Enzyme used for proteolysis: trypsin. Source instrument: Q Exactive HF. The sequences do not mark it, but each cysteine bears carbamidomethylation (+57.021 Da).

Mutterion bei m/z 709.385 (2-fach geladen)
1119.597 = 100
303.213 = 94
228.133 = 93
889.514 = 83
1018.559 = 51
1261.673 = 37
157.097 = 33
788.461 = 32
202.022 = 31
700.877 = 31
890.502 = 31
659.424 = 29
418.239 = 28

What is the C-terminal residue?
Lysine (K).

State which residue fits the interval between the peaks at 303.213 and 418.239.
A difference of 115.026 is observed; it matches aspartate (D), residue mass 115.027.

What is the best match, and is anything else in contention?
VGAATETELKDRK (confidence 99%)

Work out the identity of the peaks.
b2 = 157.097 | b3 = 228.133 | y2 = 303.213 | y3 = 418.239 | y5 = 659.424 | p-NH3(2+) = 700.877 | y6 = 788.461 | y7 = 889.514 | y8 = 1018.559 | y9 = 1119.597 | y11 = 1261.673